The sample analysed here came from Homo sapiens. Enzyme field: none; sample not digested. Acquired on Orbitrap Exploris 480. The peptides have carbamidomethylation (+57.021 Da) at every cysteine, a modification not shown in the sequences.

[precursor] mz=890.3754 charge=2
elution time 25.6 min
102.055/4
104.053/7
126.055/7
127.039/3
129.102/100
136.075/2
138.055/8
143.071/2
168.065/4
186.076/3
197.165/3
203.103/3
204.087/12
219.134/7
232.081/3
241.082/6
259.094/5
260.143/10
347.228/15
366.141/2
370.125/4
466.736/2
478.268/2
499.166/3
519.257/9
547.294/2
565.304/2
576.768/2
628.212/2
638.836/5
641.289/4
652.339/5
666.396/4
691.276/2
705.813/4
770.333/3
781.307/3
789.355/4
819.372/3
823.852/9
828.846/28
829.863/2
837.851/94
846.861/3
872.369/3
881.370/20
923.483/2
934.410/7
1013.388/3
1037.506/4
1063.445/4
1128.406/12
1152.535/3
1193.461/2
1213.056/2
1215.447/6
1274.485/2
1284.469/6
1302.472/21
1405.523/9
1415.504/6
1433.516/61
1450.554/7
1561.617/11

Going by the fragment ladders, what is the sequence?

The precursor at m/z 890.3754, charge 2+, has a neutral mass of 1778.736 Da.

y ladder from the C-terminus, baseline water + proton = 19.018:
y2 219.134: +200.116 = a mass that would fit L/I + S, or T + V
y3 347.228: +128.094 = K
y4 478.268: +131.040 = M
y5 565.304: +87.036 = S
y6 652.339: +87.035 = S
y(n) 1037.506: +385.167 = an unresolved gap
y(n) 1152.535: +115.029 = D
Going from the last y ion to the whole peptide (MH+): 627.21 = an unresolved gap

b series from the N-terminal end, starting value H+ (1.007):
b(n) 241.082: +240.075 = an unresolved gap
b(n) 370.125: +129.043 = E
b(n) 499.166: +129.041 = E
b(n) 628.212: +129.046 = E
b(n) 1013.388: +385.176 = an unresolved gap
b(n) 1128.406: +115.018 = D
b(n) 1215.447: +87.041 = S
b(n) 1302.472: +87.025 = S
b(n) 1433.516: +131.044 = M
b(n) 1561.617: +128.101 = K
From the last b ion to the whole peptide (MH+, less water): 200.12 = a mass that would fit L/I + S, or T + V

The complement of y 1037.506 lies 270.14 from b 1013.388: a mass that would fit N + R

What the steps support is {240.075}EEED{270.14}DSSMK{200.116}; they leave the rest open.

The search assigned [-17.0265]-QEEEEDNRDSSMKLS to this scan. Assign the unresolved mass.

240.075 Da is [-17.0265]-QE, whose residues add up to 240.075.
270.14 Da is NR, whose residues add up to 270.144.
200.116 Da is LS, whose residues add up to 200.116.
Whole peptide: calculated 1778.726 Da, measured 1778.736.

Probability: 0.99
Annotated peaks:
* 837.851 = b(14)^2+
* 1433.516 = b(12)
* 828.846 = b(14)-H2O^2+
* 1302.472 = b(11)
* 881.370 = precursor-H2O^2+
* 347.228 = y(3)
* 1128.406 = b(9)
* 1561.617 = b(13)
* 260.143 = internal MK
* 519.257 = y(9)^2+
* 1405.523 = a(12)
* 219.134 = y(2)
* 104.053 = imm M
* 1415.504 = b(12)-H2O
* 1284.469 = b(11)-H2O
* 1215.447 = b(10)
* 241.082 = b(2)
* 259.094 = internal EE
* 652.339 = y(6)
* 1037.506 = y(9)
* 370.125 = b(3)
* 641.289 = y(11)^2+
* 102.055 = imm E
* 705.813 = y(12)^2+
* 1013.388 = b(8)
* 499.166 = b(4)
* 781.307 = b(13)^2+
* 1152.535 = y(10)
* 770.333 = y(13)^2+
* 478.268 = y(4)
* 576.768 = y(10)^2+
* 565.304 = y(5)
* 628.212 = b(5)
* 547.294 = y(5)-H2O
* 1274.485 = a(11)